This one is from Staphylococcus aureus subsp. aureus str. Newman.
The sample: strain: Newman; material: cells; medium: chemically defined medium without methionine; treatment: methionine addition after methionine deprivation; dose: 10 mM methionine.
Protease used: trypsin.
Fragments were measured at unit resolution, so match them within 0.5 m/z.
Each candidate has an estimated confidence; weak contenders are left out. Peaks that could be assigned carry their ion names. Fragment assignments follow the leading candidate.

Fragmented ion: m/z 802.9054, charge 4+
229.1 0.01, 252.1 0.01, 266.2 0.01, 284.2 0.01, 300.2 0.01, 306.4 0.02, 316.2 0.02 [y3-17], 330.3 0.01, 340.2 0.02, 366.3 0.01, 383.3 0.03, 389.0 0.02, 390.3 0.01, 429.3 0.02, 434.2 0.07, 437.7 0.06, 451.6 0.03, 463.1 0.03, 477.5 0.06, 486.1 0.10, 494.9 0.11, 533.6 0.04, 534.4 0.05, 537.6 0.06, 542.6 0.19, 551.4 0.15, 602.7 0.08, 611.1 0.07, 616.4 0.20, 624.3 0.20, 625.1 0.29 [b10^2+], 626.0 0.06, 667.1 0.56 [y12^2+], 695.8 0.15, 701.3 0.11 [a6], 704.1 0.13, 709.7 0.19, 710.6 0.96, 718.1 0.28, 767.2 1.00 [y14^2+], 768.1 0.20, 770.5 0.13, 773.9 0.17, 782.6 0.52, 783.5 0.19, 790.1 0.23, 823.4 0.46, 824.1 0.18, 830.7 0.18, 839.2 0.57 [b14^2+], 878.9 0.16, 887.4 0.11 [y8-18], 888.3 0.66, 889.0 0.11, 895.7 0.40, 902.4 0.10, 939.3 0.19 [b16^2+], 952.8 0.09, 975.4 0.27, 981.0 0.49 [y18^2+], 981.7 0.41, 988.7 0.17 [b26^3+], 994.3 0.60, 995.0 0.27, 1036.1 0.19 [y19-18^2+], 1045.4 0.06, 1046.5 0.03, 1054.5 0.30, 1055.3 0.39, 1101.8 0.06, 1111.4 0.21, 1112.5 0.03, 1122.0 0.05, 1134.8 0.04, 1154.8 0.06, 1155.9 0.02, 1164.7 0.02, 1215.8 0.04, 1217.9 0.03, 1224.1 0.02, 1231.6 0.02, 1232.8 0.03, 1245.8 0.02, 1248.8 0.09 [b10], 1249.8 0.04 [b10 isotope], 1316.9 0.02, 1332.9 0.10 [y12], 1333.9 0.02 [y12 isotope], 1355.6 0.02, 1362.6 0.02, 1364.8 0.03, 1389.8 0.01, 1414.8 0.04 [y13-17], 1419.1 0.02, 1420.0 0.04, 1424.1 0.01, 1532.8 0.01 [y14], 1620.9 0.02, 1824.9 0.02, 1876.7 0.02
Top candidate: (pyro)-QSNFIRYVEQIEDATVNVTIKVDDDSVK
Reliability: fairly high
Theoretical neutral mass: 3207.5936 Da | Error: -0.3 ppm | Share of listed intensity explained: 28% | Bonds covered: 4 of 27 | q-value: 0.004 | From protein: DUF1934 family protein (NWMN_0578, A0A0H3K7B8) | Position in protein: 38-65 | Organism: Staphylococcus aureus | Order not shown by the fragments: Q1-Q10, I11-A14, T15-V16, N17-S26, V27-K28